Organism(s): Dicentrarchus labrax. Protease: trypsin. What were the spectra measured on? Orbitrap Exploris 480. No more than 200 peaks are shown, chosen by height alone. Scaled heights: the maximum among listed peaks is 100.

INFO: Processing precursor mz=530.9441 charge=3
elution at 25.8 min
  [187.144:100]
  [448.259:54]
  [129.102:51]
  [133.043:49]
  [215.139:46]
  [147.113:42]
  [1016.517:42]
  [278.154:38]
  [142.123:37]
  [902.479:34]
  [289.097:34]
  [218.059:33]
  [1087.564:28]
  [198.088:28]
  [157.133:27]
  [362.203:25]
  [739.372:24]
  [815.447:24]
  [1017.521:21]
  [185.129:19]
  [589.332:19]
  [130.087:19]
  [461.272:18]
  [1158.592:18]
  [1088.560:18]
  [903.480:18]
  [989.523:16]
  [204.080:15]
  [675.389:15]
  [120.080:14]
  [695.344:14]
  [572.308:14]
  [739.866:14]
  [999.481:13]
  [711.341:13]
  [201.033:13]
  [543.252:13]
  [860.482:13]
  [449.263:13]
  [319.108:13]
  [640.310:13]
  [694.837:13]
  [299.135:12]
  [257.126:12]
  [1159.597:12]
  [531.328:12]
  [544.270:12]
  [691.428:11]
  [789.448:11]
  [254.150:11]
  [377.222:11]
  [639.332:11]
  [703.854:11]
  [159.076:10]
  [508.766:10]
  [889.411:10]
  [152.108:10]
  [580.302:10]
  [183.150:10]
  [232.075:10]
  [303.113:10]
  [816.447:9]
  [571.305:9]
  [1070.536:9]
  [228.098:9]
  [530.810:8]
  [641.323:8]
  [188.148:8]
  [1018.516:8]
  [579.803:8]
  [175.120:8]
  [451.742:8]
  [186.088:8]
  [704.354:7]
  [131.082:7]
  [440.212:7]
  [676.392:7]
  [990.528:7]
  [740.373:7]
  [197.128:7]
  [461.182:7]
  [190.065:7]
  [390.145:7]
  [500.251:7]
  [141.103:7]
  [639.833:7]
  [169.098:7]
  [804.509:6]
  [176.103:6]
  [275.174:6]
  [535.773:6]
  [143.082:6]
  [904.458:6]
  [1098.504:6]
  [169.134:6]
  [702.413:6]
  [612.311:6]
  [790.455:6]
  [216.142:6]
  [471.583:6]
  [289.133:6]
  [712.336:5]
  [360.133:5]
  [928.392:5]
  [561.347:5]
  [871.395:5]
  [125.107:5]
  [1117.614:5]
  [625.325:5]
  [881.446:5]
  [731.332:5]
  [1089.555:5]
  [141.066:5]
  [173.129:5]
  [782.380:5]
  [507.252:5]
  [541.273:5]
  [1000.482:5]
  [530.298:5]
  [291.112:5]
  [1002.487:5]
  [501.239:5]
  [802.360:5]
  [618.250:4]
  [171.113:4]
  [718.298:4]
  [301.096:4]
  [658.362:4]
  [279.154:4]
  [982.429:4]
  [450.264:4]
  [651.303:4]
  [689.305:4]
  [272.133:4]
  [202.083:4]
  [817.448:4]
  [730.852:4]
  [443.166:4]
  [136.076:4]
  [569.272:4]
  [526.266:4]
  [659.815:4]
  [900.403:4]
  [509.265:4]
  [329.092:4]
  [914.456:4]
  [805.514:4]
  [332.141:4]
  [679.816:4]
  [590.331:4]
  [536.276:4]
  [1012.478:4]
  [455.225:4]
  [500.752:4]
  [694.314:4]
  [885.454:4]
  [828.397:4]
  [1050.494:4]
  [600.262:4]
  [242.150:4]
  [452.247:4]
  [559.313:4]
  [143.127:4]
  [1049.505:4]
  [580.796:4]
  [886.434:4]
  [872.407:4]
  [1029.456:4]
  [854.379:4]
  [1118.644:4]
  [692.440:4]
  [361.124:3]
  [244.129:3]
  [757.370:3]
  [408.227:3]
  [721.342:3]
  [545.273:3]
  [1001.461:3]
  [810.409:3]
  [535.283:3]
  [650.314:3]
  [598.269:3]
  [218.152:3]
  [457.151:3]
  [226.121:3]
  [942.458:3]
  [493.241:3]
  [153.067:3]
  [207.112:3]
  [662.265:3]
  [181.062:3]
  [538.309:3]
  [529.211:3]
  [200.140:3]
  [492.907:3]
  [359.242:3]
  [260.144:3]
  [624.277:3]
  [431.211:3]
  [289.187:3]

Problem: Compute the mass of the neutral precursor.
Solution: The neutral mass is 1589.810 Da, from (m/z − 1.00728) × 3.

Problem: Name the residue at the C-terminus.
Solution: Lysine (K)

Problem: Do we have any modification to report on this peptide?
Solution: Yes, it has carbamidomethylation on C4.

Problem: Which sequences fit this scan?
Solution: LAEC[+57.0215]KEASIQVSGAK, 99%

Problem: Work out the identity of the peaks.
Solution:
| m/z | ion |
|---|---|
| 147.113 | y1 +K |
| 218.152 | y2 +A |
| 275.174 | y3 +G |
| 362.203 | y4 +S |
| 461.272 | y5 +V |
| 589.332 | y6 +Q |
| 702.413 | y7 +I |
| 789.448 | y8 +S |
| 860.482 | y9 +A |
| 989.523 | y10 +E |
| 1117.614 | y11 +K |
| 559.313 | y11(2+) |
| 639.332 | y12(2+) +C[+57.0215] |
| 703.854 | y13(2+) +E |
| 739.372 | y14(2+) +A |
| 185.129 | b2 +LA |
| 731.332 | b6 |
| 889.411 | b8 +AS |
| 1002.487 | b9 +I |
| 129.102 | y1-H2O |
| 130.087 | y1-NH3 |
| 200.140 | y2-H2O |
| 572.308 | y6-NH3 |
| 694.837 | y13-H2O(2+) |
| 695.344 | y13-NH3(2+) |
| 730.852 | y14-NH3(2+) |
| 871.395 | b8-H2O |
| 493.241 | b9-NH3(2+) |
| 650.314 | b12-NH3(2+) |
| 157.133 | a2 |
| 226.121 | internal VSG-H2O |
| 244.129 | internal VSG |
| 133.043 | immonium C(cam) |
| 590.331 | y6 M+1 |
| 639.833 | y12(2+) M+1 |
| 704.354 | y13(2+) M+1 |
| 790.455 | y8 M+1 |
| 990.528 | y10 M+1 |

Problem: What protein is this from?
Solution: Si:ch1073-126c3.2 (si:ch1073-126c3.2, A0A8P4G905), residues 178 to 192.

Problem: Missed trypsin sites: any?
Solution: missed=1; after K5.

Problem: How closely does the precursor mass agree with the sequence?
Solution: Calculated m/z 530.9434 implies an error of +1.4 ppm.